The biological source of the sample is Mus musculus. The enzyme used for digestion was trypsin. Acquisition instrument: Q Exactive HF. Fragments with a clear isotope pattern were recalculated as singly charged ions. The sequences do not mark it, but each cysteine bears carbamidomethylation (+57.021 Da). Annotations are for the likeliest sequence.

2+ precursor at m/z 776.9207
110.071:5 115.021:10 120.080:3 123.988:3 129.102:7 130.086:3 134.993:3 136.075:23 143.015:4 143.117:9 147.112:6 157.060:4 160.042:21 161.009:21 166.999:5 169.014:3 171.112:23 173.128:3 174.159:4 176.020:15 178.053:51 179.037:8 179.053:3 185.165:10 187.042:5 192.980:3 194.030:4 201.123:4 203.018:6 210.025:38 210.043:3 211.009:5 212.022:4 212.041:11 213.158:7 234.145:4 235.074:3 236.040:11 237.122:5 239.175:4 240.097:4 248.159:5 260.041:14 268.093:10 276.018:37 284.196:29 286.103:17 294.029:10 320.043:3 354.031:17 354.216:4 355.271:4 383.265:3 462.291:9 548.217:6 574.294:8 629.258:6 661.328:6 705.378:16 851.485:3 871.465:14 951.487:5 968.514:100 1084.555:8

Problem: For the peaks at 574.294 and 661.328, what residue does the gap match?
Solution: That is a gap of 87.034, so it matches serine (S) (residue mass 87.032).

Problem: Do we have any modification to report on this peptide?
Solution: None to report.

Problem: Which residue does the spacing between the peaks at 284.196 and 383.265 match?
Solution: It works out to 99.069, which fits valine (V) (residue mass 99.068).

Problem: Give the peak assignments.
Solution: 143.117 a2, 171.112 b2, 284.196 b3, 355.271 a4, 383.265 b4, 574.294 y5, 661.328 y6, 871.465 y8, 951.487 y9-NH3, 968.514 y9

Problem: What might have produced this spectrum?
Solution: AVLVSDPPLSPTSNR
Match probability: 99%